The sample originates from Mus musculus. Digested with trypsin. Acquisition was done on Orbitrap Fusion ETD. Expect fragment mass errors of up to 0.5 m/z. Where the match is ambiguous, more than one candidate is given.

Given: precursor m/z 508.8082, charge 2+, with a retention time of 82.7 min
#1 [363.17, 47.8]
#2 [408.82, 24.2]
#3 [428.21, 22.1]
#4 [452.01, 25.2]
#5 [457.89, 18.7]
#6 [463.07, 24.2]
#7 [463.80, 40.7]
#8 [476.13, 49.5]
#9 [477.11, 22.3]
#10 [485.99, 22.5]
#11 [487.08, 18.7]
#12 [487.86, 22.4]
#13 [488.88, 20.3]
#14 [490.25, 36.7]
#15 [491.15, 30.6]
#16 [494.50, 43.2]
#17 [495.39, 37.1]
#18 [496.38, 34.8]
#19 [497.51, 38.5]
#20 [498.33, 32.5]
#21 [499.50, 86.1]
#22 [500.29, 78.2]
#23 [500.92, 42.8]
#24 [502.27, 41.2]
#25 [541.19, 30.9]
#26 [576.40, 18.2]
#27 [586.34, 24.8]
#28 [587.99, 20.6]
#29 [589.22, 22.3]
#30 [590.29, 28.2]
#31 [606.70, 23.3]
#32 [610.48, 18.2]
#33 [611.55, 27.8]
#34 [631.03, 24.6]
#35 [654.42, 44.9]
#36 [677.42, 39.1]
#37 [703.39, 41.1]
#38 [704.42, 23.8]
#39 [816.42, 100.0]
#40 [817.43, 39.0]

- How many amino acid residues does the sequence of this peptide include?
  Peptide length = 9 residues.

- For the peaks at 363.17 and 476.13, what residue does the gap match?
  A residue mass of 113.08, that of leucine or isoleucine (L/I), matches the observed gap of 112.96.

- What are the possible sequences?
  SILNLLTSR, 0.99

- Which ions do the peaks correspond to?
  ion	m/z
y3 +TSR	363.17
y4 +L	476.13
y5 +L	589.22
y6 +N	703.39
y7 +L	816.42
y7 2+	408.82
b4	428.21
b6 +LL	654.42
precursor-H2O 2+	499.50
y6 isotope	704.42
y7 isotope	817.43

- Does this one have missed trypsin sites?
  Zero missed sites.

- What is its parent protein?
  Annexin A5 (Anxa5, P48036), residues 35 to 43.

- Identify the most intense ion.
  That's y7 at m/z 816.42, in other words the last 7 residues (LNLLTSR), charge 1+.